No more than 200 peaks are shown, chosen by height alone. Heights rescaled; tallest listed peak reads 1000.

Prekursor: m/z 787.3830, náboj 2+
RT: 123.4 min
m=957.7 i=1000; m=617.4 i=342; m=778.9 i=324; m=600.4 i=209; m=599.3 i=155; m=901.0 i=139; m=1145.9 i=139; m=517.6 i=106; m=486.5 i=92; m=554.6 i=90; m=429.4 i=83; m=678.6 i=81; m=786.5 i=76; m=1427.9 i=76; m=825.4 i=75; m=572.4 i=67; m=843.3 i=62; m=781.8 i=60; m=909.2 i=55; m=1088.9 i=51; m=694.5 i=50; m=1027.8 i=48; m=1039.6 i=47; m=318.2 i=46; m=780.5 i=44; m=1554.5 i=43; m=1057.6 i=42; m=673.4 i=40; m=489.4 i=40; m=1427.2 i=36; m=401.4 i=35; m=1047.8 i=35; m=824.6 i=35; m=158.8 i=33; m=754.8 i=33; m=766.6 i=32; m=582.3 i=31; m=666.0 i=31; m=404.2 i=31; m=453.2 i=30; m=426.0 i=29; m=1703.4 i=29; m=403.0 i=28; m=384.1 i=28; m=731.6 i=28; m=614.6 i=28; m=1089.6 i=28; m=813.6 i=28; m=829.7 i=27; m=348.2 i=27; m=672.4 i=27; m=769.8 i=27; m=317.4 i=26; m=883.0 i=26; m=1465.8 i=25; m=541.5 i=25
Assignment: WGGQGMPETISLAVK [confident, 99%]
Monoisotopic mass: 1572.7970 Da | Matched intensity: 58% | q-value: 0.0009 | Species: Desulfonema limicola | Observed mass: 1572.751 Da | Residues the ladder does not order: G3-Q4, P7-E8, T9-I10, S11-L12, A13-V14
Fragment assignments: y3 = 317.4 | a4 = 401.4 | b4 = 429.4 | b5 = 486.5 | y5 = 517.6 | b6-18 = 599.3 | b6-17 = 600.4 | b6 = 617.4 | y13^2 = 666.0 | y14^2 = 694.5 | y7 = 731.6 | b8-18 = 825.4 | y9 = 957.7 | b10-18 = 1039.6 | b10 = 1057.6 | y10 = 1088.9 | y11 = 1145.9 | b14 = 1427.9

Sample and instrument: This sample is of Desulfonema limicola str. Jadebusen origin. The sample: strain: Jadebusen; material: cells; extract: whole-cell urea/thiourea lysate, tryptic in-solution digest (shotgun). Proteolysis: trypsin. Measured on Bruker Daltonics amaZon series. Fragments were measured at unit resolution, so match them within 0.5 m/z.